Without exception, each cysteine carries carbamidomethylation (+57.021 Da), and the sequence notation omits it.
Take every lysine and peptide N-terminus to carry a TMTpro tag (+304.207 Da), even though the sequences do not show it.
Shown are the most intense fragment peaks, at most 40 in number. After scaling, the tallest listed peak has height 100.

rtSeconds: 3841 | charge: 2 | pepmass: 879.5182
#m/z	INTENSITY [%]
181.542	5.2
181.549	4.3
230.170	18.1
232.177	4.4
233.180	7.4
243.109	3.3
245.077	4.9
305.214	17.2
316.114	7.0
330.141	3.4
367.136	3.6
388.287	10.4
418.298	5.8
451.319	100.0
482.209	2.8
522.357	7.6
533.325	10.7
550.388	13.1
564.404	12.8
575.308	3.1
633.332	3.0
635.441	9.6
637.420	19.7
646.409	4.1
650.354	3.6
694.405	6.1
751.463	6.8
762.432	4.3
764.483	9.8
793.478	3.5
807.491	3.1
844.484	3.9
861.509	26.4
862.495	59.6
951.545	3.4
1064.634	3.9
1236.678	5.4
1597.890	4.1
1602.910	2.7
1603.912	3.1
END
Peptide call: LDLFSALGDAK [99%]
Calculated mass: 1757.0220 Da
Matched intensity: 53%
Cleavages seen: 8 of 10
Protein match: Macoilin (Maco1, Q7TQE6)
Location: 580-590
Organism: Mus musculus
Measured neutral mass: 1757.022 Da
Stretches of unproven order: S5-A6, G8-D9
Ion assignments: 451.319 = y1, 522.357 = y2, 694.405 = y4, 807.491 = y5, 418.298 = b1, 533.325 = b2, 646.409 = b3, 793.478 = b4, 951.545 = b6, 1064.634 = b7, 1236.678 = b9, 862.495 = b5-H2O, 305.214 = cleaved tag

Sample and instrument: The sample material stems from Mus musculus. Recorded for this sample: material: cerebellum; tmt mix: wild type and Fmr1 knockout. Digestion was done with trypsin. Instrument = Orbitrap Eclipse; fragmentation = HCD.